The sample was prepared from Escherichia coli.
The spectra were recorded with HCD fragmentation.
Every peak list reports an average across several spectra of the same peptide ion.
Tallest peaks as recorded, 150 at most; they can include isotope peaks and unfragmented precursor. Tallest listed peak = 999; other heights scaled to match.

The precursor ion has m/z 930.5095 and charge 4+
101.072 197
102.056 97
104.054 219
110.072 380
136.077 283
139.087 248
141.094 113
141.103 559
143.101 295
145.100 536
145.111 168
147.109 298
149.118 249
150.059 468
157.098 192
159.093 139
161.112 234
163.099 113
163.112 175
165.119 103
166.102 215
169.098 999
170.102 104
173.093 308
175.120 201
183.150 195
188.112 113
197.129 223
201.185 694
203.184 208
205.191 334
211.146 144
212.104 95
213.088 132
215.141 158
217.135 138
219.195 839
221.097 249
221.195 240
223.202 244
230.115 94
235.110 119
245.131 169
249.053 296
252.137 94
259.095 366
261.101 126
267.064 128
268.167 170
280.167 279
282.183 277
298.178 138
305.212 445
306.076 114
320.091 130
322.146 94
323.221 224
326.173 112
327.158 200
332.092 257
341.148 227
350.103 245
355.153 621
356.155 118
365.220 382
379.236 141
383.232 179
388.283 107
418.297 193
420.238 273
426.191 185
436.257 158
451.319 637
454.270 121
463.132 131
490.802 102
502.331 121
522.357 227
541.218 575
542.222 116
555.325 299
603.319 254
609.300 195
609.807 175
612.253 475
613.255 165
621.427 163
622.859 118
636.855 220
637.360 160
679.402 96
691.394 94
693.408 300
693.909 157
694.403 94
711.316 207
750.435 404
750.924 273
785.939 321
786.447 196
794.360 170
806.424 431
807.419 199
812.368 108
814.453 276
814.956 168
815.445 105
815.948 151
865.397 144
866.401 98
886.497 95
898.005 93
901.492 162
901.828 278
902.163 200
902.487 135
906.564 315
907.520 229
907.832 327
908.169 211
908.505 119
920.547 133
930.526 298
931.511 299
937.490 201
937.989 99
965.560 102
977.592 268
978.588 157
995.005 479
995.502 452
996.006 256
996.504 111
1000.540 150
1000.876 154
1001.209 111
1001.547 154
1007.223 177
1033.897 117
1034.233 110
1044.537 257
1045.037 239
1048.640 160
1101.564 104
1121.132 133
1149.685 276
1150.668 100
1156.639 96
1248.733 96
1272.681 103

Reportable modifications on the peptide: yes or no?
Affirmative: an iTRAQ 8-plex tag on the N-terminus, an iTRAQ 8-plex tag on K2 and an iTRAQ 8-plex tag on K16.

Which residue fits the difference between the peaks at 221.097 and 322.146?
The residue matching the gap of 101.049 is threonine (T), residue mass 101.048.

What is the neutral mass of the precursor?
A neutral mass of 3718.009 Da follows from (m/z − 1.00728) × 4.

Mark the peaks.
- 101.072: immonium Q
- 102.056: immonium E
- 104.054: immonium M
- 136.077: immonium Y
- 150.059: y1
- 221.097: y2
- 305.212: intact tag
- 322.146: y3
- 420.238: b1
- 490.802: b3++
- 555.325: b4++
- 603.319: y6
- 636.855: b5++
- 637.360: b5++ M+1
- 693.408: b6++
- 693.909: b6++ M+1
- 694.403: b6++ M+2
- 750.435: b7++
- 750.924: b7++ M+1
- 785.939: b8++
- 786.447: b8++ M+1
- 814.453: b9++
- 814.956: b9++ M+1
- 815.445: b9++ M+2
- 815.948: b9++ M+3
- 907.520: b16+++
- 930.526: prec++++
- 937.490: b11++
- 937.989: b11++ M+1
- 995.005: b12++
- 995.502: b12++ M+1
- 996.006: b12++ M+2
- 996.504: b12++ M+3
- 1044.537: b13++
- 1045.037: b13++ M+1
- 1272.681: b5

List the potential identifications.
[+304.2054]-DK[+304.2054]QEYLNAGMDDVLSK[+304.2054]PLSVPALTAM
ID confidence: near certain, 99%

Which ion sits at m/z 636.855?
The peak at m/z 636.855 belongs to b5++, i.e. the first 5 residues (DKQEY), charge 2+.

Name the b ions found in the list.
b1, b3, b4, b5, b6, b7, b8, b9, b11, b12, b13 and b16.

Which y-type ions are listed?
y1, y2, y3 and y6.

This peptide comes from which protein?
Aerobic respiration control sensor protein ArcB (arcB, P0AEC3), residues 613 to 638.